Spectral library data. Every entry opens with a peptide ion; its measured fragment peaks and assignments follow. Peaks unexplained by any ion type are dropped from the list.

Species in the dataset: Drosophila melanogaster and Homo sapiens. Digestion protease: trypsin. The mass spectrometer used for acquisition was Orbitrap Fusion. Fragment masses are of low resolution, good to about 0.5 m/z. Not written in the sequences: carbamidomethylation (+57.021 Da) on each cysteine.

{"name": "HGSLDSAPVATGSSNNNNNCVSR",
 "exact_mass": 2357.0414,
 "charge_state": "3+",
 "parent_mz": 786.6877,
 "masses": [1091.34,1036.35,977.35,973.31,935.29,864.28,863.29,749.35,712.75,703.31,668.20,650.20,635.30,521.25,518.91,510.02,383.11,361.08,262.08,175.19],
 "heights": [315,196,195,547,504,510,287,219,226,1000,963,232,270,205,201,136,592,146,417,317],
 "assignment": ["y9","b11","y8","y19-H2O^2","b10","b9","y7","y6","y13^2","y13-H2O^2","b7","b7-H2O","y5","y4","b11^2","b5 or b11-H2O^2","b8^2","y3","y2","y1"]}
Assignment confidence: 99%